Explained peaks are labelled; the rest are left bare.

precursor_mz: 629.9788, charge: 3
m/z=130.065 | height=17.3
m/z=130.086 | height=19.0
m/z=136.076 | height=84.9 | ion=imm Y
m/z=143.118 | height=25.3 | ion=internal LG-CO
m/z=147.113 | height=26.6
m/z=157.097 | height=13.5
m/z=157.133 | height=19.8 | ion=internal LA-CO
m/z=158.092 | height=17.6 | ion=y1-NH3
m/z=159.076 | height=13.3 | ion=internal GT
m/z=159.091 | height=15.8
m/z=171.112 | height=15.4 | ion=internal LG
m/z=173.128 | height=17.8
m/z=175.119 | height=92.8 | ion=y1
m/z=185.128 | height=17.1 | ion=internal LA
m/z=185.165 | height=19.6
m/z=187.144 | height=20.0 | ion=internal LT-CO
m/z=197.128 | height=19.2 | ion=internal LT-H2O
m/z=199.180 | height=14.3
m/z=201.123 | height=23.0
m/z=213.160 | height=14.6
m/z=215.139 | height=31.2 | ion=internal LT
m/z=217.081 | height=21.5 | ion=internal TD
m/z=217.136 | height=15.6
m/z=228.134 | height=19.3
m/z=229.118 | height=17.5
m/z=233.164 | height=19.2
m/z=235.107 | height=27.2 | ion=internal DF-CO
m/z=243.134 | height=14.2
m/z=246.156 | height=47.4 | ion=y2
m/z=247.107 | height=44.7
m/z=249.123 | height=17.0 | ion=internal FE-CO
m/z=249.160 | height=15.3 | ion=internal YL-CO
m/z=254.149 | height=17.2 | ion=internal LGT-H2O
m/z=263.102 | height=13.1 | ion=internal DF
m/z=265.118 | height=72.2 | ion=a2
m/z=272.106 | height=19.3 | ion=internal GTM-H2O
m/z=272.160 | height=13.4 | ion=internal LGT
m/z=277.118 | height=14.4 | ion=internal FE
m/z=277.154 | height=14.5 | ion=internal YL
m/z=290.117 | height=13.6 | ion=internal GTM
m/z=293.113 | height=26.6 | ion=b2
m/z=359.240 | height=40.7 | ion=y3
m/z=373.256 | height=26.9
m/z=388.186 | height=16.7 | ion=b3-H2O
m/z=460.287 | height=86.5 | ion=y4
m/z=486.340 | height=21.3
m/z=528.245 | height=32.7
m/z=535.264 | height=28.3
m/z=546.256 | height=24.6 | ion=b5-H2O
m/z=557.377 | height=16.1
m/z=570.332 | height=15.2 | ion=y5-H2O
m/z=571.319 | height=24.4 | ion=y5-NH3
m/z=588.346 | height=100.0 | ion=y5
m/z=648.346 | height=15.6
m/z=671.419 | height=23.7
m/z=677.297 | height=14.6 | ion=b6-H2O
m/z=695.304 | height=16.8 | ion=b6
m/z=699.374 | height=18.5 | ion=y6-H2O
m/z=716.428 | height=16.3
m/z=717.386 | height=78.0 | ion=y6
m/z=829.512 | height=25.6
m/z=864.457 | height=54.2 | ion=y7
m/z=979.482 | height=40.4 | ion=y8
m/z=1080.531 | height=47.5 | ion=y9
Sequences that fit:
  EYLGTMLTDFEQTLAR, probability 99%
Modifications: none
Elemental formula: C83H130N20O28S
Monoisotopic mass: 1886.9084 Da
Precursor mass error: +3.3 ppm
Intensity explained: 71%
Backbone bonds with an ion: 11 of 15
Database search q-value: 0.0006
Protein: Dipeptide transport system permease protein DppC (COPRO5265_0638, B5Y896)
Species: Coprothermobacter proteolyticus
Neutral mass: 1886.915 Da

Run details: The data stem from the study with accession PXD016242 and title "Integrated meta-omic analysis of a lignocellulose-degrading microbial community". Recorded for this sample: organism: SEM1b microbial consortium (Ruminiclostridium thermocellum, Coprothermobacter proteolyticus, Methanothermobacter thermautotrophicus and others); material: cells from culture; medium: spruce cellulose medium; time: 18 h. Proteins were subjected to digestion with trypsin. The measurements used Q Exactive as the mass spectrometer and HCD for fragmentation.